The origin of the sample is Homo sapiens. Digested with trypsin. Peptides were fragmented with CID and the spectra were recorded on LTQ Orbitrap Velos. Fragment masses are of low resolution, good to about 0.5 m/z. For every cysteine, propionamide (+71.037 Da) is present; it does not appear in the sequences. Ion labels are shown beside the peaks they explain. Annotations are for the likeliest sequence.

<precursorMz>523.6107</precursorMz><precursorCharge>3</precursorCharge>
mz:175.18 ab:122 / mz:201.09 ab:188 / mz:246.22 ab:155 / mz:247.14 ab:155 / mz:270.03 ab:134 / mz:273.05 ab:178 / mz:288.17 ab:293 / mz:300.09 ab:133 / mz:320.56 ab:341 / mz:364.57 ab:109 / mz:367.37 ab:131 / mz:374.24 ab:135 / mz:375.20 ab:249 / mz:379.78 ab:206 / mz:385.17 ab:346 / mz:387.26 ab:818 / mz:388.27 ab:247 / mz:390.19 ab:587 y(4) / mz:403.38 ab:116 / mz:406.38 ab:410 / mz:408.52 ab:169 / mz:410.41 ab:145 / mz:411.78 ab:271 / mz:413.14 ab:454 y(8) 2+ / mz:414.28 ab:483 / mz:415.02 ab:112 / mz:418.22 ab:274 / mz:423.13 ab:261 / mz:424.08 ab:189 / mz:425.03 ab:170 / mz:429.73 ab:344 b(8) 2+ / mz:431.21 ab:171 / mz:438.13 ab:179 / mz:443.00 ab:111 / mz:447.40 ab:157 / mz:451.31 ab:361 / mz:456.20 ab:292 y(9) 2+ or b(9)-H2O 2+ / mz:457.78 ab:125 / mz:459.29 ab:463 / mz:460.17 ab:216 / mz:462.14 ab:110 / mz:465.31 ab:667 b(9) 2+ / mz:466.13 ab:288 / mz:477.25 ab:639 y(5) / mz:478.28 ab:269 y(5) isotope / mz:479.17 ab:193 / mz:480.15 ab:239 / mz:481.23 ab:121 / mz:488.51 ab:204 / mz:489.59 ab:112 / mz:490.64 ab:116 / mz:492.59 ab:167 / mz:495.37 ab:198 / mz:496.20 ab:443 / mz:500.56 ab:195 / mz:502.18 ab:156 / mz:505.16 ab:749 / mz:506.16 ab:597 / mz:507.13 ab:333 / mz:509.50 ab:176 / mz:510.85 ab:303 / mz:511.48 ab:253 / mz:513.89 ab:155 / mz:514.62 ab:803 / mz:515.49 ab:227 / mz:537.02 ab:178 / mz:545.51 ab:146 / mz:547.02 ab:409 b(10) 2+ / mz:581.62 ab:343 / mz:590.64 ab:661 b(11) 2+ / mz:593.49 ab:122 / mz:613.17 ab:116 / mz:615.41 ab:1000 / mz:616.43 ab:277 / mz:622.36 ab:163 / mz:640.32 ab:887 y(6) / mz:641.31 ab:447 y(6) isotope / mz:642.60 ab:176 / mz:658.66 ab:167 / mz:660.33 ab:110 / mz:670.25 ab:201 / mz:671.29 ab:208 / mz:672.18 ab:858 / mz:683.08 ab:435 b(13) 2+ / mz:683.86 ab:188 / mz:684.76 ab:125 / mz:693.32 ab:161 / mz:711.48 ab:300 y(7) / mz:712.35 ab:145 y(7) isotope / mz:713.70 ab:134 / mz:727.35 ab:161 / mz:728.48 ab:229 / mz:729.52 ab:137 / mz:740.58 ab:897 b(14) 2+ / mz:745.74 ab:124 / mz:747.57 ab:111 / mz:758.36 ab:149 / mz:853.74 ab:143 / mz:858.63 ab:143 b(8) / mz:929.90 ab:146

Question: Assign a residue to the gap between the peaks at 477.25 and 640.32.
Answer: Difference 163.07, in line with tyrosine (Y) (residue mass 163.06).

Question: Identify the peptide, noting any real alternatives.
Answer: TKLDLSSLAYSGKDA (prob. 99%)

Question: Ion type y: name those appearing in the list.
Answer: y4, y5, y6, y7 and y8.